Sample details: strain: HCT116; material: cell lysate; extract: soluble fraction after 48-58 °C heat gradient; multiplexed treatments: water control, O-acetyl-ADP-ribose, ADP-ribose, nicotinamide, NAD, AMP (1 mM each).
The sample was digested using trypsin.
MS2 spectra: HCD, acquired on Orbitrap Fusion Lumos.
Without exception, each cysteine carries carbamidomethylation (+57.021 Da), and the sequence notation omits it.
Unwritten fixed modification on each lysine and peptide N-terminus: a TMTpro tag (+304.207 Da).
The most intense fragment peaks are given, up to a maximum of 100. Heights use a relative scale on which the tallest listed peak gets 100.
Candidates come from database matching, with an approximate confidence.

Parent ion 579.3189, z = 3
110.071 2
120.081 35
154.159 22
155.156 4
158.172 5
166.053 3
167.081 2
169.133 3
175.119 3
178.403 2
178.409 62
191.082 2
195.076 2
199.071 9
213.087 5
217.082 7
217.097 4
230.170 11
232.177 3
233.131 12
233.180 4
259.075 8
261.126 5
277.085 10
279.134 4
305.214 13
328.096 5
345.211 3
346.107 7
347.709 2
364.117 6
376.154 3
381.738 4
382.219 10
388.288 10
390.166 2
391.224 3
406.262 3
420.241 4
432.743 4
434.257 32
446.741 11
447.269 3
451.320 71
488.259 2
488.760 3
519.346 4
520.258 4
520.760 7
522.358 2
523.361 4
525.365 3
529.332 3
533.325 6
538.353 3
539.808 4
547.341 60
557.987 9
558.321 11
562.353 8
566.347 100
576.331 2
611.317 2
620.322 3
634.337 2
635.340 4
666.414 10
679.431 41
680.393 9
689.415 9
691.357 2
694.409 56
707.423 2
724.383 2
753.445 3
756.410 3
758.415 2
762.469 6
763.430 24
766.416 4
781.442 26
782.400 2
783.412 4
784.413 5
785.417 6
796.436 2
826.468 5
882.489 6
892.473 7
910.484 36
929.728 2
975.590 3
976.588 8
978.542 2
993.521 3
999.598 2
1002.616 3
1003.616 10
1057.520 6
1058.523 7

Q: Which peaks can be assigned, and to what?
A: imm(F) 120.081, internal SE-H2O 199.071, internal SE 217.082, internal M(+15.99)L-CO 233.131, internal EM(+15.99)-H2O 259.075, internal M(+15.99)L 261.126, internal EM(+15.99) 277.085, tag ion 305.214, internal SEM(+15.99)-H2O 346.107, internal SEM(+15.99) 364.117, internal M(+15.99)LD 376.154, internal EM(+15.99)L 390.166, a1+ 406.262, b1+ 434.257, y1+ 451.320, a2+ 519.346, b2-H2O+ 529.332, b2+ 547.341, precursor-CH4SO+++ 557.987, precursor-CH4SO+++ isotope 558.321, y2+ 566.347, a3+ 666.414, y3+ 679.431, b3+ 694.409, a4+ 753.445, y4-CH4SO+ 762.469, b4-H2O+ 763.430, b4+ 781.442, y4+ 826.468, a5+ 882.489, b5-H2O+ 892.473, b5+ 910.484, y6-CH4SO+ 978.542, b6-CH4SO+ 993.521, b6+ 1057.520, b6+ isotope 1058.523

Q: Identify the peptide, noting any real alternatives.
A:
#1 ELFSEM(+15.99)LDK - near certain

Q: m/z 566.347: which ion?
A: m/z 566.347 is assigned as y2+, that is, the last 2 residues (DK), charge 1+.

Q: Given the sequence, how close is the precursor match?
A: theoretical_mz=579.3192; error=-0.6 ppm.